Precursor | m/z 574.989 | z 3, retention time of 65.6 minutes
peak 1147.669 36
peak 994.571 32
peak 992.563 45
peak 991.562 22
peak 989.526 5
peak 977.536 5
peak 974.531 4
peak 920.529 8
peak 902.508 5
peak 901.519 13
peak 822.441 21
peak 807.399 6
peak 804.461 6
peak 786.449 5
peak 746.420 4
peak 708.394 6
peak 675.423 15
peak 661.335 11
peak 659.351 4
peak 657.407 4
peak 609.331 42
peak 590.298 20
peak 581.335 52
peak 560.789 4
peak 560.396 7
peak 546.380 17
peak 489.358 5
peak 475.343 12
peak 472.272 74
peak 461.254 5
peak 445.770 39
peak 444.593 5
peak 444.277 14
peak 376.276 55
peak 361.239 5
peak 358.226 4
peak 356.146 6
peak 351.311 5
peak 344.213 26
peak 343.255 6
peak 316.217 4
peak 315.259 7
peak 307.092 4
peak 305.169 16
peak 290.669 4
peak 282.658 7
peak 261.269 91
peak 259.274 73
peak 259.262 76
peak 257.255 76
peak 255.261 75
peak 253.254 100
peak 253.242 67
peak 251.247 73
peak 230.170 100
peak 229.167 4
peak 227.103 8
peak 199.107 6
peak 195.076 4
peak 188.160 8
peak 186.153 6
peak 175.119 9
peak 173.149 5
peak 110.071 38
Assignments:
mz,ion
376.276,y1
475.343,y2
546.380,y3
675.423,y4
804.461,y5
901.519,y6
344.213,b1
472.272,b2
609.331,b3
305.169,b3++
708.394,b4
822.441,b5
657.407,y4-H2O
786.449,y5-H2O
316.217,a1
444.277,a2
581.335,a3
356.146,PEE internal
110.071,H immonium
230.170,tag ion
Peptide: [+229.1629]-NQHVNPEEAVK[+229.1629] (secure, 99%)
Modifications: a TMT 6/10/11-plex tag on the N-terminus and a TMT 6/10/11-plex tag on K11; Formula: C69[13C]8H125N19[15N]2O23; Monoisotopic mass: 1721.9466 Da; Organism: Mytilus galloprovincialis

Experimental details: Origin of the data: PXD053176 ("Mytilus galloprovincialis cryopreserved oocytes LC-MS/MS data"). The sample originates from Mytilus galloprovincialis. Sample details: material: oocytes; multiplexed conditions: seawater control, DMSO 1.5 M, ethylene glycol 1.5 M, each cryoprotectant with flash freezing or monitored slow freezing; fraction: 3. Cleaved with trypsin. The instrument in this experiment was LTQ Orbitrap Elite.